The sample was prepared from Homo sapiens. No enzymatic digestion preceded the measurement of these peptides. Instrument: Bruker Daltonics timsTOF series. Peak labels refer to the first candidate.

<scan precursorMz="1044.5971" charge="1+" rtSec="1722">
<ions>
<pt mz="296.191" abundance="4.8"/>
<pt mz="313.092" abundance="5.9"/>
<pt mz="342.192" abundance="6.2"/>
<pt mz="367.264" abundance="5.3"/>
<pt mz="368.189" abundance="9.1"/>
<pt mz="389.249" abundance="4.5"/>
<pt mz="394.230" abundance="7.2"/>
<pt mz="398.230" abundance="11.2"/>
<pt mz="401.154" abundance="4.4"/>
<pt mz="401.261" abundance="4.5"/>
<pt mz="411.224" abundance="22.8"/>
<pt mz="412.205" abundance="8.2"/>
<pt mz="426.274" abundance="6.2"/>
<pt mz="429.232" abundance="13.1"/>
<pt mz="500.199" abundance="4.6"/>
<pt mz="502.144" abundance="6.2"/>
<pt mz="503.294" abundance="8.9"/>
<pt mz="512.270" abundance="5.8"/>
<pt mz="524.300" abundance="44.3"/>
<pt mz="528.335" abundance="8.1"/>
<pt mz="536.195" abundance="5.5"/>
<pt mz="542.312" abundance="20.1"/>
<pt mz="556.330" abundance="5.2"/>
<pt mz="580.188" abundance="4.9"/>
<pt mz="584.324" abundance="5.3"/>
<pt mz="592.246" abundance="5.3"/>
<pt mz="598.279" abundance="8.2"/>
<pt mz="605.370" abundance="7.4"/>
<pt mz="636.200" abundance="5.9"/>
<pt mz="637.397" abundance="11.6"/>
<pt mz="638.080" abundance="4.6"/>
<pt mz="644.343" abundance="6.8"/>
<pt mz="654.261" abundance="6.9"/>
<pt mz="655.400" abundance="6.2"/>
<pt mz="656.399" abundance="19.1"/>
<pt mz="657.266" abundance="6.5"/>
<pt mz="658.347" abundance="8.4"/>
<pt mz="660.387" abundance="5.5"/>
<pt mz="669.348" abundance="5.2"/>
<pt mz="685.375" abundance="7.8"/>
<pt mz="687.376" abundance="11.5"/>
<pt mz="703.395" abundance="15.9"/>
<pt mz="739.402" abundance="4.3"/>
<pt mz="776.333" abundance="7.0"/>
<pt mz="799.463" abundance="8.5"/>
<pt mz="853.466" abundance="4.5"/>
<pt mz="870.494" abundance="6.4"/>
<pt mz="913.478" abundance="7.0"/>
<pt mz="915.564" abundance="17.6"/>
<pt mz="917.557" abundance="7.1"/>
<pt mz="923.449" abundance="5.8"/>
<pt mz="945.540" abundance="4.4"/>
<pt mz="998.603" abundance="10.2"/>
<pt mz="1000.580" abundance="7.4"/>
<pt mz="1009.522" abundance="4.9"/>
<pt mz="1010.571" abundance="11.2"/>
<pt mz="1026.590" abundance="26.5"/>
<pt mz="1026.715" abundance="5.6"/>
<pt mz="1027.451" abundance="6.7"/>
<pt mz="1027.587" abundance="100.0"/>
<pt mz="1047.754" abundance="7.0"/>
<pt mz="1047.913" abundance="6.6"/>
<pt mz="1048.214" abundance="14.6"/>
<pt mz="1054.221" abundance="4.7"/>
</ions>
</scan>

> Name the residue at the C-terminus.
That is arginine (R).

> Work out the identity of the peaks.
1027.587 = precursor-17, 524.300 = b5-18, 1026.590 = precursor-18, 411.224 = b4-18, 542.312 = b5, 915.564 = y8, 703.395 = y6, 429.232 = b4, 637.397 = b6-18, 503.294 = y4, 799.463 = y7-17, 685.375 = y6-18, 870.494 = b8, 655.400 = b6, 342.192 = b3, 853.466 = b8-17

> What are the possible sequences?
#1 EVISLINTR [99%]

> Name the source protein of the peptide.
FAS-associated factor 2 (FAF2, Q96CS3), residues 197 to 205.

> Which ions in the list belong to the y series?
y4, y6 and y8.

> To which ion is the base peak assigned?
You are looking at precursor-17 at m/z 1027.587, which corresponds to the whole peptide after loss of ammonia.

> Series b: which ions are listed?
b3, b4, b5, b6 and b8.